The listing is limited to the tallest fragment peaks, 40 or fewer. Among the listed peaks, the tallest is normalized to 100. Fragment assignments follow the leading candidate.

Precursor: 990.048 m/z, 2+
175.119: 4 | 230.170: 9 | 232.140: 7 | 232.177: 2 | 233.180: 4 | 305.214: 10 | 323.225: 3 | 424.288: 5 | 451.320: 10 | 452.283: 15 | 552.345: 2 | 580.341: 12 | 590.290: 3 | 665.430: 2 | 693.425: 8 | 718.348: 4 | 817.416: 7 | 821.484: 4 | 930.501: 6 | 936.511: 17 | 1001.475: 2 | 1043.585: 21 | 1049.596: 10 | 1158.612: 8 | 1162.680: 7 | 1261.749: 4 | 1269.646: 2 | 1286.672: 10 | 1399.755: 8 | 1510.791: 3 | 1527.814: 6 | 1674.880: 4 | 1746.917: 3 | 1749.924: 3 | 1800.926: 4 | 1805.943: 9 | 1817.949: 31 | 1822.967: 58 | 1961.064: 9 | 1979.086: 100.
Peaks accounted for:
y1 +R	175.119
y2 +G	232.140
y5 +TQE	590.290
y6 +Q	718.348
y7 +V	817.416
y8 +I	930.501
y9 +I	1043.585
y10 +D	1158.612
y11 +Q	1286.672
y12 +I	1399.755
y13 +Q	1527.814
b1 +(tmtpro)-F	452.283
b2 +Q	580.341
b3 +I	693.425
b4 +Q	821.484
b5 +D	936.511
b6 +I	1049.596
b7 +I	1162.680
b8 +V	1261.749
y11-NH3	1269.646
y13-NH3	1510.791
a1	424.288
a2	552.345
a3	665.430
prec	1979.086
intact tag	305.214
Peptide candidates:
1. (tmtpro)-FQIQDIIVQTQEGR (very high, 99%)
Calculated mass: 1978.0808 Da
Bonds covered: 11 of 13
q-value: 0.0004
Organism: Python bivittatus

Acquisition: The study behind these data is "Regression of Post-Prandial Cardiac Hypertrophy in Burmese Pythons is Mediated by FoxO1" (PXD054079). Taxon: Python bivittatus. Experimental condition: material: heart ventricle tissue; mixed: pooled feeding timepoints (TMT multiplex). Protease for the digest: trypsin. Data were collected on Q Exactive HF-X. These are deconvoluted peaks, so an ion of higher charge, the precursor included, can appear at its 1+ m/z.